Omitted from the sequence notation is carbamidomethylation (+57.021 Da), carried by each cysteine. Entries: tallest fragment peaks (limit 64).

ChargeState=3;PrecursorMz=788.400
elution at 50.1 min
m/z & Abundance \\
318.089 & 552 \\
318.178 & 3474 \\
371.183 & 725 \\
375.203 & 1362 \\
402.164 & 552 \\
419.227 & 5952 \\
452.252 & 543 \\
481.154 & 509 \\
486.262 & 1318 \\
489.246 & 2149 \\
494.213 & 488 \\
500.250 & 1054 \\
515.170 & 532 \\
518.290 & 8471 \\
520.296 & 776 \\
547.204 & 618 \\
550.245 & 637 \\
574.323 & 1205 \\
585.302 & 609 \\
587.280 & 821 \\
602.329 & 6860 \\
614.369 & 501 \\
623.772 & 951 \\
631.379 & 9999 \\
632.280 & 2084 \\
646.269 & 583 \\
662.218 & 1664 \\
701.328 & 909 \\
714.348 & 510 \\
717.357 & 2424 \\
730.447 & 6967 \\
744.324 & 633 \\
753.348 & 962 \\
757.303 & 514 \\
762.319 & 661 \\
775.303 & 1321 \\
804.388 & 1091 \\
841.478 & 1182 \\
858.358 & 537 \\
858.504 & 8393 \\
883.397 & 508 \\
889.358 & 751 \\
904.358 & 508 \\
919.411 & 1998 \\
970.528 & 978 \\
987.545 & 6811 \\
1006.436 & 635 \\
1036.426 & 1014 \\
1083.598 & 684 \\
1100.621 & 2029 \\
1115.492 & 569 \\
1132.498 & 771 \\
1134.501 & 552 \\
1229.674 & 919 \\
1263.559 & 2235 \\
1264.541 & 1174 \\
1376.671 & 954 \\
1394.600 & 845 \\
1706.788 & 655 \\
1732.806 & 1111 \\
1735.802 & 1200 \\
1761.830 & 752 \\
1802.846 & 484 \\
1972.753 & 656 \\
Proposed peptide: INFNIDSDSQELEQVIVTGNK, probability 99%
PTMs: none
Calculated mass: 2362.1652 Da
Backbone bonds with an ion: 16 of 20
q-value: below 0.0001
Organism: Flavobacterium johnsoniae
Residues the ladder does not order: I1-F3, G19-K21
Fragment matches: 318.178 y3; 375.203 b3; 419.227 y4; 489.246 b4; 518.290 y5; 585.302 b5-NH3; 602.329 b5; 631.379 y6; 717.357 b6; 730.447 y7; 804.388 b7; 841.478 y8-NH3; 858.504 y8; 919.411 b8; 970.528 y9-NH3; 987.545 y9; 1006.436 b9; 1083.598 y10-NH3; 1100.621 y10; 1134.501 b10; 1229.674 y11; 1263.559 b11; 1732.806 b15; 1761.830 y16

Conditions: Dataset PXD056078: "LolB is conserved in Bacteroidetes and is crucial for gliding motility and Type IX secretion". Sample origin: Flavobacterium johnsoniae. The peptides result from digestion with trypsin. Tandem mass spectra were obtained on timsTOF Pro.